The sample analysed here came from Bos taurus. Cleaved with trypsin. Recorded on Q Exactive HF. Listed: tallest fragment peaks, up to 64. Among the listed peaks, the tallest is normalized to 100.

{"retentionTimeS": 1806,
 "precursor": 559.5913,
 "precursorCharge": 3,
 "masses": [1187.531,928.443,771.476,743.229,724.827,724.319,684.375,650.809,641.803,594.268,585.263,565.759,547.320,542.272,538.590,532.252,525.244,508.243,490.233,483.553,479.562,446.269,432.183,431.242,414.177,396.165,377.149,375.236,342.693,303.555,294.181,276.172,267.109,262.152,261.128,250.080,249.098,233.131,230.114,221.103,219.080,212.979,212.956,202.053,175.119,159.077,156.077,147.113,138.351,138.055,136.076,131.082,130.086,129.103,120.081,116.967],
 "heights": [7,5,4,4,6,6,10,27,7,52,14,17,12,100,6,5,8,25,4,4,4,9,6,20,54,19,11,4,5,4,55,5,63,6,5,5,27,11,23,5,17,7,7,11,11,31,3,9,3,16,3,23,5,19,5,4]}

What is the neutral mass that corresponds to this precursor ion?
The expression (m/z − 1.00728) × 3 evaluates to 1675.752 Da.

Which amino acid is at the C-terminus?
It is arginine (R).

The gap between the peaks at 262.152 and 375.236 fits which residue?
The spacing comes out at 113.084. That corresponds to leucine or isoleucine (L/I), residue mass 113.084.

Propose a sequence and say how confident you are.
SAAM[Oxidation]LGN[Deamidated]SEDHTALSR
Confidence: confident, 99%

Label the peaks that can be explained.
131.082,a2
159.077,b2
175.119,y1
230.114,b3
262.152,y2
342.693,y6^2+
375.236,y3
377.149,b4
446.269,y4
490.233,b5
508.243,y9^2+
547.320,y5
565.759,y10^2+
585.263,y11-H2O^2+
594.268,y11^2+
641.803,y12-H2O^2+
650.809,y12^2+
684.375,y6
724.319,y13^2+
724.827,y13^2+ M+1
928.443,y8
1187.531,y11